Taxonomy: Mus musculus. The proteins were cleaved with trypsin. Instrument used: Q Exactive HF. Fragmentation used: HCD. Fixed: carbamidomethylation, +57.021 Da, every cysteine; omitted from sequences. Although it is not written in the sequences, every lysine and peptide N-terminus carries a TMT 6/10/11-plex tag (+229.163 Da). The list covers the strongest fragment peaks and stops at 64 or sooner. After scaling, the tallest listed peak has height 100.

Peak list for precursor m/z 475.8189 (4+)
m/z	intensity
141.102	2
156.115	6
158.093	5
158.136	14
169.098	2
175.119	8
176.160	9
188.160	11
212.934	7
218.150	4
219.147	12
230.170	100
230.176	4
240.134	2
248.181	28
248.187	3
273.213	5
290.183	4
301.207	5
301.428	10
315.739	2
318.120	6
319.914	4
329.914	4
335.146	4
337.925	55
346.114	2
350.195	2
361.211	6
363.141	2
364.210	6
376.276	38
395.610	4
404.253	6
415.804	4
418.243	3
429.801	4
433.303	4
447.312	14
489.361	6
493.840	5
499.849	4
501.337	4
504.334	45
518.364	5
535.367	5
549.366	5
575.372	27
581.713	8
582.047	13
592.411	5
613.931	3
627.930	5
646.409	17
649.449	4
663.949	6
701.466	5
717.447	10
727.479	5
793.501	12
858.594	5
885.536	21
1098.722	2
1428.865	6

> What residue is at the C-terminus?
Lysine, symbol K.

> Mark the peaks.
| m/z | ion |
|---|---|
| 376.276 | y1 +K |
| 447.312 | y2 +A |
| 504.334 | y3 +G |
| 575.372 | y4 +A |
| 646.409 | y5 +A |
| 717.447 | y6 +A |
| 885.536 | y8 +PA |
| 301.207 | b1 +A |
| 592.411 | b5^2 |
| 627.930 | b6^2 +A |
| 727.479 | b9^2 +AAG |
| 499.849 | b3-NH3^2 |
| 273.213 | a1 |
| 240.134 | PAA internal |
| 230.170 | whole tag |

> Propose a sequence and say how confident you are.
AKKPAAAAGAK [very high, 99%]

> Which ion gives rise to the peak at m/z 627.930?
The ion b6^2 gives the peak at m/z 627.930; it corresponds to the first 6 residues (AKKPAA), charge 2+.